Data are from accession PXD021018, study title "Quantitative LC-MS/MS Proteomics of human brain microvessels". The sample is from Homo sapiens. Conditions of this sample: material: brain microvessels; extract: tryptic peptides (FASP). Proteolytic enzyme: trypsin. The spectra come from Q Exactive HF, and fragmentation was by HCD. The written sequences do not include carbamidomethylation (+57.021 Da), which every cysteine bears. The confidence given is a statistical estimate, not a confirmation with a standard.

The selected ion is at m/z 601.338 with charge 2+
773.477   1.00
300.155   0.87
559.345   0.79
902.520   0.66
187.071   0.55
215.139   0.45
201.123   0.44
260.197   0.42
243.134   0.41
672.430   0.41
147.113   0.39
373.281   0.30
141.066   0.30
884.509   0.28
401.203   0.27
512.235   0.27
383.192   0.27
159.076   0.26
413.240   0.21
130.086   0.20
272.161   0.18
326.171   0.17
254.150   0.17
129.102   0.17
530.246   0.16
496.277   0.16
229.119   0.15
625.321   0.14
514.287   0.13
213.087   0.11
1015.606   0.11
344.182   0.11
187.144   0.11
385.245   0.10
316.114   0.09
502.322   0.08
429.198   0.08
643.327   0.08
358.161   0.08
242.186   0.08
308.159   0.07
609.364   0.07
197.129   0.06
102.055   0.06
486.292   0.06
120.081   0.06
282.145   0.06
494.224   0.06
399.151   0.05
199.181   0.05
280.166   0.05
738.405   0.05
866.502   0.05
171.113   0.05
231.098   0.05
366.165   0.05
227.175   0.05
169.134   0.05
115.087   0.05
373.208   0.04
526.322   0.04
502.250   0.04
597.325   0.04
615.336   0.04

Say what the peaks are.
[(147.113, "y1"), (260.197, "y2"), (373.281, "y3"), (502.322, "y4"), (559.345, "y5"), (672.430, "y6"), (773.477, "y7"), (902.520, "y8"), (1015.606, "y9"), (187.071, "b2"), (300.155, "b3"), (429.198, "b4"), (530.246, "b5"), (643.327, "b6"), (129.102, "y1-H2O"), (130.086, "y1-NH3"), (242.186, "y2-H2O"), (884.509, "y8-H2O"), (282.145, "b3-H2O"), (512.235, "b5-H2O"), (625.321, "b6-H2O"), (159.076, "a2"), (272.161, "a3"), (401.203, "a4"), (502.250, "a5"), (615.336, "a6"), (171.113, "int IG"), (187.144, "int TI-CO"), (197.129, "int TI-H2O"), (199.181, "int IL-CO"), (201.123, "int DI-CO"), (213.087, "int ET-H2O"), (215.139, "int TI"), (227.175, "int IL"), (229.119, "int DI"), (231.098, "int ET"), (243.134, "int IE"), (326.171, "int IET-H2O"), (344.182, "int IET"), (358.161, "int DIE"), (413.240, "int IGEI"), (102.055, "imm. E")]

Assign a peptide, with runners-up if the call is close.
ADIETIGEILK - 99%